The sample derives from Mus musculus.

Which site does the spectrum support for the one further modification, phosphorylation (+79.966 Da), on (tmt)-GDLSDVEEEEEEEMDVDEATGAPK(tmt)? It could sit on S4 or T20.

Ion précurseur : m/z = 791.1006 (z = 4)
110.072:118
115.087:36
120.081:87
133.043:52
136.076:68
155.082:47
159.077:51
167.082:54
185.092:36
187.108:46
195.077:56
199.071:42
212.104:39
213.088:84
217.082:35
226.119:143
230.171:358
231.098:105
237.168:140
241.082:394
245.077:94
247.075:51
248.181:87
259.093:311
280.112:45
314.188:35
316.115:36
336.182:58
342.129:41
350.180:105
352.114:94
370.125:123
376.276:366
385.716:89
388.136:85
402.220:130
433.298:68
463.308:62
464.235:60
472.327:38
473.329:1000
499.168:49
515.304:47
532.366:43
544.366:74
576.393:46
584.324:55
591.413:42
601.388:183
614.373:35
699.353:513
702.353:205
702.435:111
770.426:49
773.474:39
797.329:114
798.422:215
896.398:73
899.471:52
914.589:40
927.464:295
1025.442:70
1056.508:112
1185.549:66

ion(s): y5 at 702.435, b5 at 797.329 and b6 at 896.398 | fits: S4 | does not fit: T20. The site turns out to be S4: (tmt)-GDLS(ph)DVEEEEEEEMDVDEATGAPK(tmt).

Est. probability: 0.99
Peaks accounted for: [(376.276, "y1"), (473.329, "y2"), (237.168, "y2++"), (544.366, "y3"), (601.388, "y4"), (702.435, "y5"), (773.474, "y6"), (402.220, "b2"), (515.304, "b3"), (797.329, "b5"), (896.398, "b6"), (1025.442, "b7"), (584.324, "b4-H3PO4"), (699.353, "b5-H3PO4"), (798.422, "b6-H3PO4"), (927.464, "b7-H3PO4"), (1056.508, "b8-H3PO4"), (1185.549, "b9-H3PO4"), (159.077, "internal TG"), (217.082, "internal DE-CO"), (226.119, "internal GAP"), (231.098, "internal EE-CO"), (241.082, "internal EE-H2O"), (245.077, "internal DE"), (247.075, "internal MD"), (259.093, "internal EE"), (316.115, "internal DEA"), (370.125, "internal EEE-H2O"), (388.136, "internal EEE"), (230.171, "whole tag")]